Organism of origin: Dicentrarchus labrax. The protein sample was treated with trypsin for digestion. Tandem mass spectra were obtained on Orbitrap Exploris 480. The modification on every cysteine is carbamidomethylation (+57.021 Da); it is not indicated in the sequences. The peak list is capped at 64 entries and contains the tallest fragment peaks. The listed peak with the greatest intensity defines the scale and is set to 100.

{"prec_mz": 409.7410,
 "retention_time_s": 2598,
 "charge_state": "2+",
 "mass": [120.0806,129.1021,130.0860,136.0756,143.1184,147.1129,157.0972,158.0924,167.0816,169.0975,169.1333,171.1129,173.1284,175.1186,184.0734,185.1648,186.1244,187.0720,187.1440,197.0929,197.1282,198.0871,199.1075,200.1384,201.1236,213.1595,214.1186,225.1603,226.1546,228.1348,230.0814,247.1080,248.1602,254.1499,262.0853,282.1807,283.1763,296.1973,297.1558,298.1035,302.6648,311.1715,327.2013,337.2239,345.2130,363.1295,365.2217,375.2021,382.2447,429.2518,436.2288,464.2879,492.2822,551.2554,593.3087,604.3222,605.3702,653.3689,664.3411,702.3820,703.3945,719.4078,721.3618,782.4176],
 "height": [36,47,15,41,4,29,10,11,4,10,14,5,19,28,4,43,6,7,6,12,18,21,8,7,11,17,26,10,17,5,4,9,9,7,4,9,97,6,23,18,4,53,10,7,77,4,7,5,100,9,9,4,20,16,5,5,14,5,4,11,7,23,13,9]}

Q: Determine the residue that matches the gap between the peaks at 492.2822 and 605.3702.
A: For a gap of 113.0880, the match is leucine or isoleucine (L/I), with residue mass 113.0841.

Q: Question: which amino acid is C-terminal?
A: K, lysine.

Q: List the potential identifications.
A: VNLFPTK
Assignment confidence: high, 99%

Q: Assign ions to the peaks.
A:
m/z 345.2130: y3
m/z 129.1021: y1-18
m/z 120.0806: imm. F
m/z 147.1129: y1
m/z 214.1186: b2
m/z 719.4078: y6
m/z 492.2822: y4
m/z 130.0860: y1-17
m/z 605.3702: y5
m/z 197.0929: b2-17
m/z 702.3820: y6-17
m/z 327.2013: b3
m/z 248.1602: y2
m/z 186.1244: a2
m/z 375.2021: int NLF

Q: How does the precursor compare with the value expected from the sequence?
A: The error is -2.9 ppm, given a calculated m/z of 409.7422.

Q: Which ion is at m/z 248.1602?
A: The annotation at m/z 248.1602 is y2, which stands for the last 2 residues (TK), charge 1+.